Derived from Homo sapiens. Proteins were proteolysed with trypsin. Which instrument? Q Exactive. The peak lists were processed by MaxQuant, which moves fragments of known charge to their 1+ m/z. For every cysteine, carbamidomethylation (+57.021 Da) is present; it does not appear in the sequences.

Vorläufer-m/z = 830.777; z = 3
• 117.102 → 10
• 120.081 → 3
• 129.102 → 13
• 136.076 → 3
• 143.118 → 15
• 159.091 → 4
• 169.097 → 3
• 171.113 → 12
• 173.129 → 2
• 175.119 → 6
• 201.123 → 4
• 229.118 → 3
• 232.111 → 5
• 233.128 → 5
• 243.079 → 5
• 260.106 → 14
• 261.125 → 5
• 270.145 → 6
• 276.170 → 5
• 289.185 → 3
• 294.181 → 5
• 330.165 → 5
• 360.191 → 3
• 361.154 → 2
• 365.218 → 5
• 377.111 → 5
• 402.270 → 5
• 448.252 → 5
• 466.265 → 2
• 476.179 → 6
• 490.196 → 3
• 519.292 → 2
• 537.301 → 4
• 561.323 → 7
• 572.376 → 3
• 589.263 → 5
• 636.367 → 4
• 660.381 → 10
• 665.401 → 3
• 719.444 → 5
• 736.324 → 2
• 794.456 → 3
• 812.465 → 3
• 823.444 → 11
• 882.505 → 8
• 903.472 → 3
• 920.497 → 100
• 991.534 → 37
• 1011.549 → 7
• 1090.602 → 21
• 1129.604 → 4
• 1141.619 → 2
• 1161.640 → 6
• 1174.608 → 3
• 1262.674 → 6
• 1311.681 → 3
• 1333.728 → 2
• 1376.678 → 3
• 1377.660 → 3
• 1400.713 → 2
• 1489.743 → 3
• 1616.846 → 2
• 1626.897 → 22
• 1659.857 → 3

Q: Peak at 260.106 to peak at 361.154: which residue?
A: The interval measures 101.048 and matches threonine (T), residue mass 101.048.

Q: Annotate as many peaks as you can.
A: 120.081 [immonium F] | 136.076 [immonium Y] | 143.118 [int. VA-28] | 159.091 [immonium W] | 169.097 [int. AP] | 171.113 [int. VA] | 175.119 [y1] | 201.123 [int. DI-28] | 229.118 [int. DI] | 232.111 [a2] | 260.106 [b2] | 276.170 [int. FK] | 294.181 [int. PPV] | 330.165 [int. TDI] | 360.191 [int. PYV] | 361.154 [b3] | 365.218 [int. PPVA] | 377.111 [int. CTD] | 466.265 [int. PPVAT] | 476.179 [b4] | 490.196 [int. CTDI] | 537.301 [int. PPVATA] | 589.263 [b5] | 660.381 [y5] | 823.444 [y6] | 903.472 [y7-17] | 920.497 [y7] | 991.534 [y8] | 1090.602 [y9] | 1161.640 [y10] | 1311.681 [b12-18] | 1333.728 [y12] | 1400.713 [b13] | 1626.897 [y15]

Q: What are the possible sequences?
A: VCTDIFKPPVATAVAPYVSWIR (prob. 99%)

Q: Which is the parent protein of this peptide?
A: Granzyme M (GZMM, P51124), residues 229 to 250.

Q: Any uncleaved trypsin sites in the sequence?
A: Count: 0.